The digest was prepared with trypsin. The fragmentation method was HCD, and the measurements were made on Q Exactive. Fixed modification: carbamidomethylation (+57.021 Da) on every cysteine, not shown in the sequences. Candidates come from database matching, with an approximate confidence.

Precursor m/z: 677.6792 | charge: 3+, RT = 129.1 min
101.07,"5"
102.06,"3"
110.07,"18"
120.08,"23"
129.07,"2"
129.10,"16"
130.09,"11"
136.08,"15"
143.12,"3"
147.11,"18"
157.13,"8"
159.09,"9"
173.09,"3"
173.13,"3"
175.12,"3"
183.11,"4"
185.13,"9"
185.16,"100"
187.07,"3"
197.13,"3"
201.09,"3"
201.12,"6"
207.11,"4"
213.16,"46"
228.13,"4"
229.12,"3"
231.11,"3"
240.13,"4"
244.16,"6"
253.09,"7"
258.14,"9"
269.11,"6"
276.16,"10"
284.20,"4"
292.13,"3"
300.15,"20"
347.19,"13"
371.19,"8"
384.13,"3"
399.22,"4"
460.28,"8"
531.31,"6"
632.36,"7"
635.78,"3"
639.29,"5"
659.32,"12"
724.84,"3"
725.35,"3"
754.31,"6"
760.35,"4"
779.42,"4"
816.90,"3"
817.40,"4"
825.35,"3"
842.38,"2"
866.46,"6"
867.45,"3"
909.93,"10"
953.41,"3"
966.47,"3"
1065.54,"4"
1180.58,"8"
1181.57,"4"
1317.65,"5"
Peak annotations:
  147.11 y1
  276.16 y2
  347.19 y3
  460.28 y4
  531.31 y5
  632.36 y6
  779.42 y7
  866.46 y8
  1065.54 y10
  1180.58 y11
  1317.65 y12
  659.32 y12++
  724.84 y13++
  760.35 y14++
  816.90 y15++
  909.93 y17++
  213.16 b2
  284.20 b3
  399.22 b4
  966.47 b9
  129.10 y1-H2O
  130.09 y1-NH3
  258.14 y2-H2O
  185.16 a2
  157.13 int(LA-CO)
  173.09 int(TA)
  185.13 int(LA)
  187.07 int(AD)
  201.09 int(AE)
  201.12 int(DI-CO)
  229.12 int(DI)
  253.09 int(HD)
  269.11 int(MH)
  300.15 int(LAD)
  371.19 int(ADIA)
  384.13 int(MHD)
  101.07 imm. Q
  102.06 imm. E
  110.07 imm. H
  120.08 imm. F
  725.35 y13++ isotope
  817.40 y15++ isotope
Best match: VLADIAMHDAQSFTALAEK (very strong, 99%)
Calculated monoisotopic mass: 2030.0143 Da
Share of listed intensity explained: 82%
Bonds covered: 16 of 18
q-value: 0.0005
Neutral mass: 2030.016 Da